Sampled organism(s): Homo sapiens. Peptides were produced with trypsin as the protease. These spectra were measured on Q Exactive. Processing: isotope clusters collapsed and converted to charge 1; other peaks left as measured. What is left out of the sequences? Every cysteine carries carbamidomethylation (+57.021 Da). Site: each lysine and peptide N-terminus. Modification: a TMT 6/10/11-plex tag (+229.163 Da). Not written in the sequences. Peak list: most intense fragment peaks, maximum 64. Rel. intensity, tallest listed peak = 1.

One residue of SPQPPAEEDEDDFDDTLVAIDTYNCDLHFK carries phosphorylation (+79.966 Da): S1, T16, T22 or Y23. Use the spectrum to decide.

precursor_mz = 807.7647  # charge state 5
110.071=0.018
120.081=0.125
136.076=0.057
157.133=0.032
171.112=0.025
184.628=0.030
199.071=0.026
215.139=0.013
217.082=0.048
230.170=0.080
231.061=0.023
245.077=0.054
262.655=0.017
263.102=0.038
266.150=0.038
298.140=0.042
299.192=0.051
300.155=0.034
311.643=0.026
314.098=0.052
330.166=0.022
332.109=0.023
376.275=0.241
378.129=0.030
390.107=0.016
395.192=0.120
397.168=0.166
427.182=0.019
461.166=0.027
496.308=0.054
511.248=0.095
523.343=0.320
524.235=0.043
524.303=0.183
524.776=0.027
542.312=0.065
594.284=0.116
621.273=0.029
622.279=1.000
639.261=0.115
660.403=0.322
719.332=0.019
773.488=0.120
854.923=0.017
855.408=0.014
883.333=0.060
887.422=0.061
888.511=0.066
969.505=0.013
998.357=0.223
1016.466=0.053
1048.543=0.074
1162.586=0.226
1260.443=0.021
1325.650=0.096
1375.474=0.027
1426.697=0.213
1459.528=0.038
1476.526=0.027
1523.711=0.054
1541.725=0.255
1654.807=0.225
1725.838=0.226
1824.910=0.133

What is seen for b_1 at 397.168, b_3 at 622.279 and b_6 at 887.422 fits S1 and does not fit T16. Localization to S1 is in line with b_3 at 622.279, y_10 at 1541.725 and y_12 at 1725.838; localization to T22 is not. With the modification on S1 there is a fit to b_3 at 622.279, y_10 at 1541.725 and y_12 at 1725.838; with it on Y23 there is not. S(ph)PQPPAEEDEDDFDDTLVAIDTYNCDLHFK, with S1 as the site.

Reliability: 0.99
Fragment ions: 110.07 is immonium H, 120.08 is immonium F, 136.08 is immonium Y, 171.11 is VA internal, 199.07 is DT-H2O internal, 215.14 is TL internal, 217.08 is DT internal, 230.17 is tag ion, 231.06 is DD internal, 245.08 is ED internal, 263.10 is DF internal, 266.15 is PPA internal, 298.14 is PAE internal, 300.16 is AID internal, 314.10 is DDT-H2O internal, 330.17 is DTL internal, 332.11 is DDT internal, 376.28 is y_1, 378.13 is DDF internal, 390.11 is NCD internal, 395.19 is PPAE internal, 397.17 is b_1, 427.18 is PAEE internal, 523.34 is y_2, 524.24 is PPAEE internal, 524.30 is b_3-H3PO4, 524.78 is y_6 2+, 594.28 is a_3, 622.28 is b_3, 639.26 is PPAEED internal, 660.40 is y_3, 719.33 is b_4, 773.49 is y_4, 887.42 is b_6, 888.51 is y_5, 969.51 is y_14 2+, 1016.47 is b_7, 1048.54 is y_6, 1162.59 is y_7, 1325.65 is y_8, 1426.70 is y_9, 1523.71 is y_10-H2O, 1541.73 is y_10, 1654.81 is y_11, 1725.84 is y_12, 1824.91 is y_13